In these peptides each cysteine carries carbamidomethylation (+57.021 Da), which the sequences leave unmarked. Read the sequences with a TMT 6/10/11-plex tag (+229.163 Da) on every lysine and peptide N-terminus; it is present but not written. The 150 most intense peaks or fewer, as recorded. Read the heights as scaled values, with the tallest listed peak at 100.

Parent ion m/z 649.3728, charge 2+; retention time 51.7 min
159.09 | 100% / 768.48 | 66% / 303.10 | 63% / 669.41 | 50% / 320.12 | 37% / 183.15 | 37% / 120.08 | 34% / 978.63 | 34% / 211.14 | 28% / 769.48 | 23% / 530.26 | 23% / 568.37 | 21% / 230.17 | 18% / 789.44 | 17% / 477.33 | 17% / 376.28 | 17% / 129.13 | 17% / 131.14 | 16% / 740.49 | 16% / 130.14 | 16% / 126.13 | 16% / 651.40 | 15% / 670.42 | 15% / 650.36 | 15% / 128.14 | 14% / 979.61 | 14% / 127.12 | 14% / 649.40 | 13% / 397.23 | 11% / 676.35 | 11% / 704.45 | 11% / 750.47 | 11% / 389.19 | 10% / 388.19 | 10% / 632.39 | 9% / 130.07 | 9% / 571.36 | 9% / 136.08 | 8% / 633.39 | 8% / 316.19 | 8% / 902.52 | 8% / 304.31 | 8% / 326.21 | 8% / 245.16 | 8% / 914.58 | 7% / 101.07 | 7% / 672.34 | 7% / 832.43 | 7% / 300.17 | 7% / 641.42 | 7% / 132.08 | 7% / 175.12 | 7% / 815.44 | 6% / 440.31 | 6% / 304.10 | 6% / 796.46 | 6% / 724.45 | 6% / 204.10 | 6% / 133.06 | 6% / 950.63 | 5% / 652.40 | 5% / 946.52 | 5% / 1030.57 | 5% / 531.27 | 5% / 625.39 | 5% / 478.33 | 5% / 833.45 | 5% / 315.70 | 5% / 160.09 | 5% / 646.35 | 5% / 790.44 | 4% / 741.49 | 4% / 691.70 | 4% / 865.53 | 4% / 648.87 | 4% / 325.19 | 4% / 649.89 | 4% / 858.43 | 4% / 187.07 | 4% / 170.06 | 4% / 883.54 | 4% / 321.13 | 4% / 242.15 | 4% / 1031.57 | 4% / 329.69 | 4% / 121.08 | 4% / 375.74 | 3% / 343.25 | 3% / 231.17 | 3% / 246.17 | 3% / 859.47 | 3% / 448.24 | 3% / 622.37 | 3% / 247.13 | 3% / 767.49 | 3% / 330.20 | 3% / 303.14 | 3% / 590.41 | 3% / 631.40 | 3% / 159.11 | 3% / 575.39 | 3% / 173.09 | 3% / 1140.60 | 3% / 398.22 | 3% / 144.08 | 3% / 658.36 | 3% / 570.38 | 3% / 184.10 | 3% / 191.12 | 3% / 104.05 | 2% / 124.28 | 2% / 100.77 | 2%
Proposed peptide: PLQTVPLWD
Probability: 0.98
Formula: C59[13C]4H97N12[15N]O16 | Error: +2.3 ppm | Matched intensity: 49% | Cleavages seen: 6 of 8 | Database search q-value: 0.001 | Residues the ladder does not order: P1-L2, W8-D9
Peak annotations: 320.12 -> y(2)+, 530.26 -> y(4)+, 858.43 -> y(7)+, 440.31 -> b(2)+, 568.37 -> b(3)+, 669.41 -> b(4)+, 768.48 -> b(5)+, 865.53 -> b(6)+, 978.63 -> b(7)+, 651.40 -> b(4)-H2O+, 750.47 -> b(5)-H2O+, 641.42 -> a(4)+, 740.49 -> a(5)+, 950.63 -> a(7)+, 397.23 -> int PLW, 101.07 -> Imm-Q, 159.09 -> Imm-W, 230.17 -> whole tag, 126.13 -> tag reporter, 127.12 -> tag reporter, 128.14 -> tag reporter, 129.13 -> tag reporter, 130.14 -> tag reporter, 131.14 -> tag reporter, 160.09 -> Imm-W 13C, 231.17 -> whole tag 13C, 321.13 -> y(2)+ 13C, 531.27 -> y(4)+ 13C, 652.40 -> b(4)-H2O+ 13C, 670.42 -> b(4)+ 13C, 741.49 -> a(5)+ 13C, 769.48 -> b(5)+ 13C

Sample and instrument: The sample is from Rattus norvegicus. Experimental condition: material: adenohypophysis; multiplexed conditions: negative control and GnRH (gonadorelin) treated. Digestion was done with trypsin. Setup: Q Exactive HF, HCD.